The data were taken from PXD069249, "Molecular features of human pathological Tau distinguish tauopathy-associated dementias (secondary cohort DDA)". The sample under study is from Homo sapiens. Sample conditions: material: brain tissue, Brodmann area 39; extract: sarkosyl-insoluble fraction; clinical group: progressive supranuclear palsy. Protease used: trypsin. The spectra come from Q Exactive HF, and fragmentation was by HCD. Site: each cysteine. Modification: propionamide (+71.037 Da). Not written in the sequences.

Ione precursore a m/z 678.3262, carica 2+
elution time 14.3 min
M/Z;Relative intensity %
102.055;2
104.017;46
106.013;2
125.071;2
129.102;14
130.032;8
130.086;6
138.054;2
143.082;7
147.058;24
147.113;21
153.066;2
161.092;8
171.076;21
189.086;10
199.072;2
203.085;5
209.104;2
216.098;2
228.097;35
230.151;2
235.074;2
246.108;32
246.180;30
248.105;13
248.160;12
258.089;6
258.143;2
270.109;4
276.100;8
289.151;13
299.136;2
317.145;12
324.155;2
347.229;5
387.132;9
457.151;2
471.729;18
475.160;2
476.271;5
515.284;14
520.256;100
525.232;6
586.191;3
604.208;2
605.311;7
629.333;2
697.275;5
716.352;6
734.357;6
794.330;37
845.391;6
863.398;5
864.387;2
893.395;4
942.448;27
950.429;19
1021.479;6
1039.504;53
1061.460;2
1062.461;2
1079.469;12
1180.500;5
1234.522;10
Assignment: TSGAPPESNPGDVK (secure)
Elemental formula: C56H90N16O23 | Cleavages seen: 9 of 13 | From protein: Neurofascin (NFASC, O94856) | Position in protein: 722-735 | Measured neutral mass: 1354.638 Da
Labelled peaks:
147.113 y1
246.180 y2
515.284 y5
716.352 y7
845.391 y8
942.448 y9
471.729 y9++
1039.504 y10
520.256 y10++
189.086 b2
246.108 b3
317.145 b4
129.102 y1-H2O
130.086 y1-NH3
171.076 b2-H2O
228.097 b3-H2O
299.136 b4-H2O
161.092 a2
289.151 a4
216.098 internal SGA
270.109 internal PGD
324.155 internal PPE
525.232 internal PPESN
102.055 E immonium